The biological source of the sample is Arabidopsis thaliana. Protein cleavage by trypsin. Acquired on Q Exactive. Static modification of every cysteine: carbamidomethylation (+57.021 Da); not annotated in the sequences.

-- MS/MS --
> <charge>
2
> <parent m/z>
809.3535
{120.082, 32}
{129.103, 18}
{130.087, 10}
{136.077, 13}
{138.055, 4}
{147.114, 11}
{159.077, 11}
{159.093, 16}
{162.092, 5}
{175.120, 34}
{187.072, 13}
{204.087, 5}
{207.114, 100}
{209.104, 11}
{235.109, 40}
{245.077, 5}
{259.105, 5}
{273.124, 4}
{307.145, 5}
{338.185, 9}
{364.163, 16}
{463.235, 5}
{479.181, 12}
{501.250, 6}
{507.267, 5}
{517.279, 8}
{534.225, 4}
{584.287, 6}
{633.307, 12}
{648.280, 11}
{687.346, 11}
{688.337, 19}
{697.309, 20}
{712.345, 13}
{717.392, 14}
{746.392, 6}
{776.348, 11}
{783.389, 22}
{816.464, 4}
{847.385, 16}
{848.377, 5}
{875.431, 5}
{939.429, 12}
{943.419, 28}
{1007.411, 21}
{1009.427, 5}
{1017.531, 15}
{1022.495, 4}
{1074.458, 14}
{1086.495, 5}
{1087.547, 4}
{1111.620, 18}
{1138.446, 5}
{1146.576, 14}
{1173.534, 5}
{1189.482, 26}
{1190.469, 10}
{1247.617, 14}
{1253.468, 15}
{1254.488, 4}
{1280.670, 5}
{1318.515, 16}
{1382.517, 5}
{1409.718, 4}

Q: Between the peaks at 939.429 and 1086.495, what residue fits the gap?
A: The distance between the peaks is 147.066, which fits the residue mass of phenylalanine (F), 147.068.

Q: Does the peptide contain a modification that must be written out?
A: Yes, this peptide carries oxidation on M11.

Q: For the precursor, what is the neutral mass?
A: Subtract 1.00728 from the m/z and multiply the result by 2: 1616.692 Da.

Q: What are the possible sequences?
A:
  DASGNSFELSM[+15.9949]VGCK (confidence 99%)

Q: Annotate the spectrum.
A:
ion	m/z
imm. F	120.082
y1-H2O	129.103
y1-NH3	130.087
y1	147.114
a2	159.077
b2	187.072
y2	307.145
y3	364.163
y4	463.235
y6-CH4SO	633.307
y6	697.309
y7-CH4SO	746.392
y8-CH4SO	875.431
y8	939.429
y9-CH4SO	1022.495
y9	1086.495
b11-NH3	1138.446
y10	1173.534

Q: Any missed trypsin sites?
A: It has none.

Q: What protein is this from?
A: Phosphoethanolamine N-methyltransferase 2 (NMT2, Q944H0), residues 193 to 207 (not unique: other genes encoding it, 4).

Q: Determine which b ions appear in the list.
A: b2.

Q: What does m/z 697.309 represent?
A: For m/z 697.309, the assignment is y6: the last 6 residues (SMVGCK), charge 1+.